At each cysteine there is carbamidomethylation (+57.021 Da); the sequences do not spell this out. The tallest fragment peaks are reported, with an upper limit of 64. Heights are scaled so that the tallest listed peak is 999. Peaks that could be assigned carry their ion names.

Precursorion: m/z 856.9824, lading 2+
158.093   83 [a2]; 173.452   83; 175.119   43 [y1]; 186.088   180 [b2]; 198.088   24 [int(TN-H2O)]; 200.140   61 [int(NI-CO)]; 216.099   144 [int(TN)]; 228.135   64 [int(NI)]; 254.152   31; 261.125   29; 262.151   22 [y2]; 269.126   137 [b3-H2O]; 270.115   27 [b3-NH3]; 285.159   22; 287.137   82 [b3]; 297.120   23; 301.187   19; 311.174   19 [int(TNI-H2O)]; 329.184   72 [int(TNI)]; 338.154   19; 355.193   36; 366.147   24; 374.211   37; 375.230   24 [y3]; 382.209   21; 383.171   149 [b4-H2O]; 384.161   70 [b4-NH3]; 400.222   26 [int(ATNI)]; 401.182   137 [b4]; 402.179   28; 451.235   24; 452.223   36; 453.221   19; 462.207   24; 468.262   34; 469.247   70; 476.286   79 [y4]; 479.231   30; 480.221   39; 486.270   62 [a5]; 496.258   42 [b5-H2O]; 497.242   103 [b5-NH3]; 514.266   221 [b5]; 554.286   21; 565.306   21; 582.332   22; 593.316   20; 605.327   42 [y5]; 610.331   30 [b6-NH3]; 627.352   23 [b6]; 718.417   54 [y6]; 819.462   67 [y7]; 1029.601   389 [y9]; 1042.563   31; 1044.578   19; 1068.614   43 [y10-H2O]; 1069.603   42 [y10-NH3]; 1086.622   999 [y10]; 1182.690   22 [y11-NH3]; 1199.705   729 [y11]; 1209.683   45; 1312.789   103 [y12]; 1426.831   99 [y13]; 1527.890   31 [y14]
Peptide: NATNIIGPLTLETLSR
How sure: 99%
Lower-ranked matches: n/a
Formula: C74H129N21O25
Calculated mass: 1711.9468 Da
Share of listed intensity explained: 85%
Backbone bonds with an ion: 13 of 15
From protein: Coenzyme A biosynthesis bifunctional protein CoaBC (coaBC, D5RBN0)
Protein positions: 38-53
Species: Fusobacterium nucleatum
Precursor neutral mass: 1711.950 Da
Residues the ladder does not order: N1-A2, P8-L9

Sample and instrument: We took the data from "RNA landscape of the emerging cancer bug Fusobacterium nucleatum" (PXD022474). The material is from Fusobacterium nucleatum subsp. nucleatum ATCC 23726. The peptides come from proteins digested with trypsin. Acquired on Orbitrap Fusion with HCD.